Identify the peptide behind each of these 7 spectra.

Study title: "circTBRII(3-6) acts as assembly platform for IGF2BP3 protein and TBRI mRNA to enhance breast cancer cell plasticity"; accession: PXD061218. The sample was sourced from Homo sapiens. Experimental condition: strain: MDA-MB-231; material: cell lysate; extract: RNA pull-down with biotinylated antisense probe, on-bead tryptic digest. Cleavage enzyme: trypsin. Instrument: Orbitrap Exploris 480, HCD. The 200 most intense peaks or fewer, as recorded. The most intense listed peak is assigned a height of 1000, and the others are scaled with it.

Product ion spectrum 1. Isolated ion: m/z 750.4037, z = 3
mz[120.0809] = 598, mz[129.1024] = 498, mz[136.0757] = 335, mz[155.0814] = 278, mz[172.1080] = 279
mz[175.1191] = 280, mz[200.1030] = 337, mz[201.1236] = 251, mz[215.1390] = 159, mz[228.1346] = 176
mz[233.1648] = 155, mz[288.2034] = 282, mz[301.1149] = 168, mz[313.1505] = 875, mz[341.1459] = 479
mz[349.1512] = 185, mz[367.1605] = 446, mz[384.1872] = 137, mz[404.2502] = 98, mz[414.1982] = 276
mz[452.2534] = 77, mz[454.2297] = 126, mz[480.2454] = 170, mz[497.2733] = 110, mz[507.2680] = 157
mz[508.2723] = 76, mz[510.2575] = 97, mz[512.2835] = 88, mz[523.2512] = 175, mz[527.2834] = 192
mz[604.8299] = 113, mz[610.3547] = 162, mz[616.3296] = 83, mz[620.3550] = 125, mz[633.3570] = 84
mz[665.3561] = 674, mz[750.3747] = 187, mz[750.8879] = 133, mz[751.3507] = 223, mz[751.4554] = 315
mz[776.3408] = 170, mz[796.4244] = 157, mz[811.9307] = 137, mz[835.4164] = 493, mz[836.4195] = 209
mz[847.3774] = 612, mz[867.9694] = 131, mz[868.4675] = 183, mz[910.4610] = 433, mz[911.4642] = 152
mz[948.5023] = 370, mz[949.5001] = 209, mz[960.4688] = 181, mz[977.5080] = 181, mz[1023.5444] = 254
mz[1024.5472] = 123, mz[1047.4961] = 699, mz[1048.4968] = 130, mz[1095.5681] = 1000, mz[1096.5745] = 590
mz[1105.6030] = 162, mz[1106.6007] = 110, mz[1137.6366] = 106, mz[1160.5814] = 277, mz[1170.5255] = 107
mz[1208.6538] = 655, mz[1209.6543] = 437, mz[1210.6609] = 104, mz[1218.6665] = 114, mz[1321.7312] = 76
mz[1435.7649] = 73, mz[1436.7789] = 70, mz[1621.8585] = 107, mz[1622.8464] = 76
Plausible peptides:
#1 QATTIIADNIIFLSDQTKEK (confidence 0.99)
Peak assignments: 1095.5681 (y9) | 1208.6538 (y10) | 120.0809 (imm(F)) | 1096.5745 (y9 M+1) | 129.1024 (y1-H2O) | 835.4164 (y7) | 1209.6543 (y10 M+1) | 910.4610 (b9-H2O) | 948.5023 (y8) | 200.1030 (b2) | 172.1080 (a2) | 414.1982 (internal IADN) | 1023.5444 (b10-H2O) | 949.5001 (y8 M+1) | 836.4195 (y7 M+1) | 868.4675 (y15^2 M+1) | 301.1149 (internal ADN) | 610.3547 (b6-H2O) | 796.4244 (b8-H2O) | 911.4642 (b9-H2O M+1) | 384.1872 (b4-H2O) | 867.9694 (y15^2) | 1024.5472 (b10-H2O M+1) | 604.8299 (y10^2) | 497.2733 (b5-H2O) | 1210.6609 (y10 M+2) | 404.2502 (y3) | 633.3570 (y5) | 616.3296 (y5-NH3) | 1321.7312 (y11)

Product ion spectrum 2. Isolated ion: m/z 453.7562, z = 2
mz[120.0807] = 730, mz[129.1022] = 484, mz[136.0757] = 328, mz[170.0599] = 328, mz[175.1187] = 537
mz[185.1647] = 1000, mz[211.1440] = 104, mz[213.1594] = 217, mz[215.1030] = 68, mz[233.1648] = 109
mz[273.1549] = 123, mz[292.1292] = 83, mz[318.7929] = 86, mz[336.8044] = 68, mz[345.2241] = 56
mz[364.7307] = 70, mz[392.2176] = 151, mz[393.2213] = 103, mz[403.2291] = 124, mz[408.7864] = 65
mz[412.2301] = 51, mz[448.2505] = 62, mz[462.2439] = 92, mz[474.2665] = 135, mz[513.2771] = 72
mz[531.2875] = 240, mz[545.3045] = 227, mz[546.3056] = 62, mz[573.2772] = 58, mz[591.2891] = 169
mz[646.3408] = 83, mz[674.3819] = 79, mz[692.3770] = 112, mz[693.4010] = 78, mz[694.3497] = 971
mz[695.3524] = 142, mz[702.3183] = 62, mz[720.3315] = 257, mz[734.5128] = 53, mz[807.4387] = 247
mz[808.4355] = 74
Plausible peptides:
#1 VLYQLDR (confidence 0.99)
Peak assignments: 185.1647 (a2) | 694.3497 (y5) | 175.1187 (y1) | 136.0757 (imm(Y)) | 807.4387 (y6) | 531.2875 (y4) | 213.1594 (b2) | 695.3524 (y5 M+1) | 403.2291 (y3) | 292.1292 (internal YQ) | 808.4355 (y6 M+1) | 513.2771 (y4-H2O)

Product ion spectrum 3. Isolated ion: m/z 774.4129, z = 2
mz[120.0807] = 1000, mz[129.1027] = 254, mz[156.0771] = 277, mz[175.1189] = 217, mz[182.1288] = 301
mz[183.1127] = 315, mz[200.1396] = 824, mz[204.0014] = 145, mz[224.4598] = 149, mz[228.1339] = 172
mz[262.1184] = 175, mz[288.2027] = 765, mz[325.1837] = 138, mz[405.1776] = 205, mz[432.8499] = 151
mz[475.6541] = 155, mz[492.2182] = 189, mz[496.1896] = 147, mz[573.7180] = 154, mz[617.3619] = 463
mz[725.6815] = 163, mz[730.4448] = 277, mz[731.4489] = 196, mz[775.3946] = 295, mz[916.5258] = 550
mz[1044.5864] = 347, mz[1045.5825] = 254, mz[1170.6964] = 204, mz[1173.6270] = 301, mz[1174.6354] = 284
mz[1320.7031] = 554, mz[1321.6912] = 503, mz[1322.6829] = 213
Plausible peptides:
#1 QVFEQWLLTDLR (confidence 0.99)
Peak assignments: 120.0807 (imm(F)) | 200.1396 (a2) | 288.2027 (y2) | 1320.7031 (y10) | 916.5258 (y7) | 617.3619 (y5) | 1044.5864 (y8) | 1173.6270 (y9) | 1174.6354 (y9 M+1) | 730.4448 (y6) | 1045.5825 (y8 M+1) | 175.1189 (y1) | 405.1776 (internal FEQ) | 731.4489 (y6 M+1) | 228.1339 (b2)

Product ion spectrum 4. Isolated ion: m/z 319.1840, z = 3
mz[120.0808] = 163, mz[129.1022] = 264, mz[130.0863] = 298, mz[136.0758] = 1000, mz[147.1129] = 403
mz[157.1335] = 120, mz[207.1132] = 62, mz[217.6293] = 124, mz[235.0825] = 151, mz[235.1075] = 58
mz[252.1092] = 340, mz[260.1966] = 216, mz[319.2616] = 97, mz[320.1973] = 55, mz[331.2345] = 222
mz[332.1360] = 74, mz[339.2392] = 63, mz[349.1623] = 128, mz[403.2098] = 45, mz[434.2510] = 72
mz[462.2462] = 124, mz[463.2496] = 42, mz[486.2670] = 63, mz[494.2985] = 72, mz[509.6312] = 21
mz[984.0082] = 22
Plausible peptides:
#1 NHPLYALK (confidence 0.99)
Peak assignments: 136.0758 (imm(Y)) | 147.1129 (y1) | 252.1092 (b2) | 130.0863 (y1-NH3) | 129.1022 (y1-H2O) | 331.2345 (y3) | 260.1966 (y2) | 235.0825 (b2-NH3) | 349.1623 (b3) | 462.2462 (b4) | 332.1360 (b3-NH3) | 434.2510 (a4) | 494.2985 (y4) | 207.1132 (internal YA-CO) | 235.1075 (internal YA) | 463.2496 (b4 M+1)

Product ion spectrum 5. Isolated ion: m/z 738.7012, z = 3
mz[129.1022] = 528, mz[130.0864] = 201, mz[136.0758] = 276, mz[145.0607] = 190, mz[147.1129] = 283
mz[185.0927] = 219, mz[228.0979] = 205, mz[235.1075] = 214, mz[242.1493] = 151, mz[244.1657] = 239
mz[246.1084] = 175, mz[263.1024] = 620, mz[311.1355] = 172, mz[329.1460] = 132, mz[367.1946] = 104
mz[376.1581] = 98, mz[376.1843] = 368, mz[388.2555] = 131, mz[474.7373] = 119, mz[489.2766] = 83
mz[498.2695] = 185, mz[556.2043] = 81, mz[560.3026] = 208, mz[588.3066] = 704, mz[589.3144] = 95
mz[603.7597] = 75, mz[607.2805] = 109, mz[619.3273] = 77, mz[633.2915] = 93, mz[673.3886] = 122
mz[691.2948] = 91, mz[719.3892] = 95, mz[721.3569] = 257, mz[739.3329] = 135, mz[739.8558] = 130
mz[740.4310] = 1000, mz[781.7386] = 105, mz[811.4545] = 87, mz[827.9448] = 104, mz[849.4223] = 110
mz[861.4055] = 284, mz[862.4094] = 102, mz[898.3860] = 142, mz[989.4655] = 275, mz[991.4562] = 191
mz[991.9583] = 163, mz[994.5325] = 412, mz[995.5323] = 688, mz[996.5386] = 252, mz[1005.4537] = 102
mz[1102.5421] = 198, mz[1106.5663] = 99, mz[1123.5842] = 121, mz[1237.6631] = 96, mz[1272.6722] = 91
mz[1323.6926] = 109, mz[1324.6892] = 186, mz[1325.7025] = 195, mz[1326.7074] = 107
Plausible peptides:
#1 SGTTSESGALSLEPSHIGDLQK (confidence 0.90)
Peak assignments: 129.1022 (y1-H2O) | 994.5325 (y9) | 147.1129 (y1) | 560.3026 (y5) | 228.0979 (b3-H2O) | 130.0864 (y1-NH3) | 145.0607 (b2) | 246.1084 (b3) | 242.1493 (internal GAL) | 329.1460 (b4-H2O) | 388.2555 (y3) | 673.3886 (y6) | 1123.5842 (y10) | 1323.6926 (y12) | 607.2805 (internal PSHIGD)

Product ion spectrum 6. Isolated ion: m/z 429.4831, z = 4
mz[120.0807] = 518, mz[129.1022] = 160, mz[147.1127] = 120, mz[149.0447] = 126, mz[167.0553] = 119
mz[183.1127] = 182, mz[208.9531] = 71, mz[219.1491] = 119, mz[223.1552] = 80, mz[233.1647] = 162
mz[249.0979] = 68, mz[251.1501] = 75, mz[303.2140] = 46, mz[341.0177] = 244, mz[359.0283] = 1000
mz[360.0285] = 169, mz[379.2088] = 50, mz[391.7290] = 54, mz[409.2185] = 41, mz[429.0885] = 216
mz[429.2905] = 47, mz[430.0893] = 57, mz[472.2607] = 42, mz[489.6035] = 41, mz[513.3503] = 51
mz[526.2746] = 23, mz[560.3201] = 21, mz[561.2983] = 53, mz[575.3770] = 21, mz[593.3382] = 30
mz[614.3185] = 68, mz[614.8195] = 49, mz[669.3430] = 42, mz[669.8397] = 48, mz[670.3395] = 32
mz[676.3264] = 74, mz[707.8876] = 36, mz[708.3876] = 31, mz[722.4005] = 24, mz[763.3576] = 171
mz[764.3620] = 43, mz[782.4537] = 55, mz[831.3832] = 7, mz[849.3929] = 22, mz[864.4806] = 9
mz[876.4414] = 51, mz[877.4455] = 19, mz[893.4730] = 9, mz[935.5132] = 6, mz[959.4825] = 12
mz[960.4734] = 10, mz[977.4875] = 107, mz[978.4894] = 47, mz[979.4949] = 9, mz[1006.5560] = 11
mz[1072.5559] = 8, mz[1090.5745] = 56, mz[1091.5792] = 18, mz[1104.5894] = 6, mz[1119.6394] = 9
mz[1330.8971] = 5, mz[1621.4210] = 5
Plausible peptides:
#1 VFIQHITLSDEERK (confidence 0.99)
Peak assignments: 120.0807 (imm(F)) | 763.3576 (y6) | 129.1022 (y1-H2O) | 147.1127 (y1) | 219.1491 (a2) | 977.4875 (y8) | 676.3264 (y5) | 614.3185 (y10^2) | 1090.5745 (y9) | 561.2983 (y4) | 876.4414 (y7) | 379.2088 (internal IQH) | 614.8195 (y10^2 M+1) | 669.8397 (y11-NH3^2) | 978.4894 (y8 M+1) | 303.2140 (y2) | 764.3620 (y6 M+1) | 669.3430 (y11-H2O^2) | 670.3395 (y11-NH3^2 M+1) | 526.2746 (internal FIQH) | 877.4455 (y7 M+1) | 1091.5792 (y9 M+1) | 959.4825 (y8-H2O) | 979.4949 (y8 M+2) | 1072.5559 (y9-H2O)

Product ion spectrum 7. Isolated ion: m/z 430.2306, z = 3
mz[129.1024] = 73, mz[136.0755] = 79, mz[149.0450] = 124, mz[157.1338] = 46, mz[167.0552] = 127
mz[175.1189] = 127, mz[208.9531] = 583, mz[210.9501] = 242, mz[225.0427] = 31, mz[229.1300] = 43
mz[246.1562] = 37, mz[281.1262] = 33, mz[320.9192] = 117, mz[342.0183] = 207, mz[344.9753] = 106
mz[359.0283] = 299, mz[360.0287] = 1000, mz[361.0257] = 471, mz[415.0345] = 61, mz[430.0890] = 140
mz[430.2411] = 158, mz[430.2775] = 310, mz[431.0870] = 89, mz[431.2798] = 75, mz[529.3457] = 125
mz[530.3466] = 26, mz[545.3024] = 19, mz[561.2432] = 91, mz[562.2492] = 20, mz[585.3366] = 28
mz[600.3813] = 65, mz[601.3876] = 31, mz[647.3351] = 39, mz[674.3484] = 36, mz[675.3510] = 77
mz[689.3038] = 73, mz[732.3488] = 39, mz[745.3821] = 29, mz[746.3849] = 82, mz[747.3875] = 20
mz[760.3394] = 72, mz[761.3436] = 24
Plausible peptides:
#1 RAM(ox)GEQAVALAR (confidence 0.90)
Peak assignments: 175.1189 (y1) | 529.3457 (y5) | 561.2432 (b5) | 689.3038 (b6) | 760.3394 (b7) | 600.3813 (y6) | 229.1300 (y2-NH3) | 732.3488 (a7) | 246.1562 (y2) | 281.1262 (b5^2) | 601.3876 (y6 M+1) | 530.3466 (y5 M+1) | 761.3436 (b7 M+1) | 562.2492 (b5 M+1)